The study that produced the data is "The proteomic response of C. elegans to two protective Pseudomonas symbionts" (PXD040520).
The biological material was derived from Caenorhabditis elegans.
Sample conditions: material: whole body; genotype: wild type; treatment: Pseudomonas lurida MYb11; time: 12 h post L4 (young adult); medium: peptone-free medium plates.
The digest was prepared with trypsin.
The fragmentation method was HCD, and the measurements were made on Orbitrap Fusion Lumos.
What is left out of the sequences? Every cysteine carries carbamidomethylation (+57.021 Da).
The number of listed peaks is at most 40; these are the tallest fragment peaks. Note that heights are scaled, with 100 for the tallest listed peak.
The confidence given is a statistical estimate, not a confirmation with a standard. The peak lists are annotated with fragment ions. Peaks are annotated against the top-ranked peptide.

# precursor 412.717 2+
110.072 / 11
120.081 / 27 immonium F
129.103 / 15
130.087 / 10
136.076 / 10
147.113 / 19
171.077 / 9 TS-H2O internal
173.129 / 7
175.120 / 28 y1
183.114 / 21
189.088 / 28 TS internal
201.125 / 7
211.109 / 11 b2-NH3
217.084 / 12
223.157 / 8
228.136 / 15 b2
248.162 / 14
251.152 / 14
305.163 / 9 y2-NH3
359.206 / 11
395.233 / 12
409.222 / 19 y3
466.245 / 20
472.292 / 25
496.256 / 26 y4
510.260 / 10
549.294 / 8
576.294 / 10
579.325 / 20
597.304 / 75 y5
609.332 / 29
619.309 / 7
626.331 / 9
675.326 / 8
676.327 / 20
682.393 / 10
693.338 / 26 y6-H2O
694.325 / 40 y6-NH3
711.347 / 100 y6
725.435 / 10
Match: INTSSFR
Estimated confidence: 99%
Share of listed intensity explained: 54% | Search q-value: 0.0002 | Observed mass: 823.419 Da